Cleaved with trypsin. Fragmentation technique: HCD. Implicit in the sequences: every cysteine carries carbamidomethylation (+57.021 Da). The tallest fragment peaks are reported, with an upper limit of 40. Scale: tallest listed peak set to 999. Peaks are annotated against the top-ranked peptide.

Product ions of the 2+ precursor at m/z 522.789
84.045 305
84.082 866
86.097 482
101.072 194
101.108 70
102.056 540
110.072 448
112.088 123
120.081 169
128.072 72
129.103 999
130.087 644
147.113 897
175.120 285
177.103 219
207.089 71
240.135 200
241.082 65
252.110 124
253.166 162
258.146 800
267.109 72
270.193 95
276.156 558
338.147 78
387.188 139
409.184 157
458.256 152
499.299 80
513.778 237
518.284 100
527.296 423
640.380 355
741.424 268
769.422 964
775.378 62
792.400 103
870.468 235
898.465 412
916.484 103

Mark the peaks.
y1 +K = 147.113, y2 +E = 276.156, y4 +LE = 518.284, b2 +LR = 270.193, b4 +QE = 527.296, b5 +L = 640.380, b6 +E = 769.422, b7 +E = 898.465, y1-18 = 129.103, y1-17 = 130.087, y2-18 = 258.146, y3-18 = 387.188, b2-17 = 253.166, a4 = 499.299, a6 = 741.424, a7 = 870.468, immonium E-18 = 84.045, immonium K-17 = 84.082, immonium L/I = 86.097, immonium Q = 101.072, immonium K = 101.108, immonium E = 102.056, immonium R-17 = 112.088

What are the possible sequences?
LRQELEEK
How sure: 0.98

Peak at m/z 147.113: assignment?
m/z 147.113, ion y1, the last residue (K), charge 1+.

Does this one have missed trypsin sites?
The sequence shows 1: after R2.